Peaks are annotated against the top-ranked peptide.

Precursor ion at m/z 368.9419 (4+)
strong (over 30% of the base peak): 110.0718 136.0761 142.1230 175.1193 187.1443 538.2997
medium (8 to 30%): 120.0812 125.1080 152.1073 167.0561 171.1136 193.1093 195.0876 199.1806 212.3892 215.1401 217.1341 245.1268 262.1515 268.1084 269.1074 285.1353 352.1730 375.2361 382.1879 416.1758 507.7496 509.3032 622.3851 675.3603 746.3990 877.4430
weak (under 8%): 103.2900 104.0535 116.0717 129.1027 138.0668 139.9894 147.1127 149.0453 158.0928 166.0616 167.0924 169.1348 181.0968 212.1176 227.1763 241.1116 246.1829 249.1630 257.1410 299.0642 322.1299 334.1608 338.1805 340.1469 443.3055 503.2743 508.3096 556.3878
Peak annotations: 175.12 -> y1+ | 262.15 -> y2+ | 375.24 -> y3+ | 538.30 -> y4+ | 675.36 -> y5+ | 338.18 -> y5++ | 746.40 -> y6+ | 877.44 -> y7+ | 507.75 -> y8++ | 215.14 -> b2+ | 158.09 -> y1-NH3+ | 245.13 -> y2-NH3+ | 187.14 -> a2+ | 241.11 -> internal HM-CO | 257.14 -> internal FH-CO | 269.11 -> internal HM | 285.14 -> internal FH | 340.15 -> internal HMA | 382.19 -> internal PFH | 416.18 -> internal FHM | 104.05 -> imm M | 110.07 -> imm H | 120.08 -> imm F | 136.08 -> imm Y
Sequences that fit:
- LTPFHMAHYISR 0.99
Mods: none
Formula: C68H101N19O16S
Backbone bonds with an ion: 9 of 11
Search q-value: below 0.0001
Source protein: NADPH dehydrogenase (namA, P54550)
Residues: 37-48
Observed mass: 1471.738 Da
Residues whose order the peaks leave open: L1-T2, P3-F4

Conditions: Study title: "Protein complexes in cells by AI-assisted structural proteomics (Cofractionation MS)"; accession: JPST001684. Sample species: Bacillus subtilis subsp. subtilis str. 168. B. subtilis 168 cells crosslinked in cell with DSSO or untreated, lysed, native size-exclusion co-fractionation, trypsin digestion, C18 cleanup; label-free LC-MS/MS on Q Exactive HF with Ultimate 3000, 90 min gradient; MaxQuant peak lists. Recorded for this sample: strain: 168. Proteolytic enzyme: trypsin.